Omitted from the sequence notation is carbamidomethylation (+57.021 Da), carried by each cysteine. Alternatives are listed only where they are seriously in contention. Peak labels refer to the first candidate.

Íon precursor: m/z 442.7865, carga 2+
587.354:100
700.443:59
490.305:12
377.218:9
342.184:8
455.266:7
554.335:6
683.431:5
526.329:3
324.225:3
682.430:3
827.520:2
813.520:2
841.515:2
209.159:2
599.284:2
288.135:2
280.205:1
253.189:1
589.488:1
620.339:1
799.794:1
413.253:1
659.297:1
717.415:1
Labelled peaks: 377.218: y3; 490.305: y4; 587.354: y5; 700.443: y6; 813.520: y7; 324.225: int LLP; 342.184: int PLM; 455.266: int LPLM
Best candidate: ALLPLMVK
Confidence in the match: 99%
Not ruled out: nothing close
Mods: none; Explained intensity: 85%; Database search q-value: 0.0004; Measured neutral mass: 883.558 Da; Termini: one end was not made by the enzyme; Residues whose order the peaks leave open: M6-K8

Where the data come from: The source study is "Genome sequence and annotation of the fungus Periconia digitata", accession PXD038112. Sample species: Periconia digitata. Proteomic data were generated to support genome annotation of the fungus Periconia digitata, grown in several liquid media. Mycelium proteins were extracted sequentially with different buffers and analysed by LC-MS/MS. Recorded for this sample: strain: Y3 (CNCM I-4278); material: mycelium. Digestion was done with trypsin. The instrument used was timsTOF Pro.